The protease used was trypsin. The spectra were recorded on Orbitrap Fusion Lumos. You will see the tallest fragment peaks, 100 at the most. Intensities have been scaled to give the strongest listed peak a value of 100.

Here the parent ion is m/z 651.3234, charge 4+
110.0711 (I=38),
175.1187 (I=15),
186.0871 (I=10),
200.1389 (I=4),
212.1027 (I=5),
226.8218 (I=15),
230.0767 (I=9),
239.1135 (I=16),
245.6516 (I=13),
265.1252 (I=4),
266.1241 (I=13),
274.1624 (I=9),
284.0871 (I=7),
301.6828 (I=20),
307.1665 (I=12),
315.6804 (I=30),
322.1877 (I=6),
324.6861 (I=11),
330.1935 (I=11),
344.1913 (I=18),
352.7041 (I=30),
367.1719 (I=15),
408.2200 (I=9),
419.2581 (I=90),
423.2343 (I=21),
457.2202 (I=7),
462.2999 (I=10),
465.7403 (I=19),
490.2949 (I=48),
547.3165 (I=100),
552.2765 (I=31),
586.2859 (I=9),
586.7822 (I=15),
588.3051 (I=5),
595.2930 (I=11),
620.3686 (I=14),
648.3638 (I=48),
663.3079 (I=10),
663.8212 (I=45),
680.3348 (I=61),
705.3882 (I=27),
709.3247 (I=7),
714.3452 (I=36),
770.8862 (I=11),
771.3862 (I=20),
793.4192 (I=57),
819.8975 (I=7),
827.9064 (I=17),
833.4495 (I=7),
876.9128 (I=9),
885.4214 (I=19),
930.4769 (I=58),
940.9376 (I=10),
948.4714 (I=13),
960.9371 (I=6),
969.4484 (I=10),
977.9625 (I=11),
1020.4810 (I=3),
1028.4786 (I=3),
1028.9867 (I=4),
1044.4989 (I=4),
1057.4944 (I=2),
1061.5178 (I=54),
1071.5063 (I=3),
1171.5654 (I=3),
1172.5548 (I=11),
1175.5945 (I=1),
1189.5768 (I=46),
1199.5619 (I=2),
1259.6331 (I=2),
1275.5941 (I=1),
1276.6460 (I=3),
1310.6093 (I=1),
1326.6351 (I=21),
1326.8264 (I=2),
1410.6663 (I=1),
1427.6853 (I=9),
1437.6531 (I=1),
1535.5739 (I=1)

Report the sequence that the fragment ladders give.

Precursor m/z = 651.3234, charge = 4+, neutral mass = 2601.264 Da.

Beginning at water plus a proton (19.018), read the y ions from the C-terminus:
y1 175.1187: +156.1009 = R
y2 322.1877: +147.0690 = F
y3 423.2343: +101.0466 = T
y4 552.2765: +129.0422 = E
y5 680.3348: +128.0583 = Q
y6 793.4192: +113.0844 = L/I
y7 930.4769: +137.0577 = H
y8 1061.5178: +131.0409 = M
y9 1189.5768: +128.0590 = Q
y10 1326.6351: +137.0583 = H
y11 1427.6853: +101.0502 = T
Taking the last y ion from MH+ leaves 1174.59 = a gap, not read here

Beginning at a proton (1.007), read the b ions from the N-terminus:
b1 419.2581: +418.2508 = N with the terminal +304.21
b2 490.2949: +71.0368 = A
b3 547.3165: +57.0216 = G
b4 648.3638: +101.0473 = T
b5 705.3882: +57.0244 = G
b6 833.4495: +128.0613 = Q
b7 948.4714: +115.0219 = D
b9 1175.5945: +227.1231 = a gap, perhaps A + R, or L/I + N, or Q + V
b10 1276.6460: +101.0515 = T

Together the steps give [TMTpro]-NAGTGQD<gap 227.1231>THQMHLQETFR, with each open stretch written as its mass. Each L may be isoleucine.

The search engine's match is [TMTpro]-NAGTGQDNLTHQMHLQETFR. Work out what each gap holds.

Gap 227.1231 -> NL (227.127)
The peptide's calculated mass is 2601.268 Da.

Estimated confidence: 99%
Labelled peaks: imm H = 110.0711; y_1 = 175.1187; internal GQ = 186.0871; internal DN = 230.0767; internal TH = 239.1135; internal HQ = 266.1241; y_2 = 322.1877; internal THQ = 367.1719; b_1 = 419.2581; y_3 = 423.2343; a_2 = 462.2999; y_7^2 = 465.7403; b_2 = 490.2949; b_3 = 547.3165; y_4 = 552.2765; y_9-H2O^2 = 586.2859; y_9-NH3^2 = 586.7822; y_9^2 = 595.2930; a_4 = 620.3686; b_4 = 648.3638; y_5-NH3 = 663.3079; y_10^2 = 663.8212; y_5 = 680.3348; b_5 = 705.3882; y_11^2 = 714.3452; y_12^2 = 770.8862; b_12^2 = 771.3862; y_6 = 793.4192; y_13^2 = 827.9064; b_6 = 833.4495; y_14-NH3^2 = 876.9128; y_14^2 = 885.4214; y_7 = 930.4769; y_15-NH3^2 = 940.9376; b_7 = 948.4714; y_16-NH3^2 = 969.4484; y_16^2 = 977.9625; y_17^2 = 1028.4786; y_17^2 iso1 = 1028.9867; b_8-H2O = 1044.4989; y_8 = 1061.5178; y_9-H2O = 1171.5654; y_9-NH3 = 1172.5548; b_9 = 1175.5945; y_9 = 1189.5768; b_10 = 1276.6460; y_10 = 1326.6351; y_11-NH3 = 1410.6663; y_11 = 1427.6853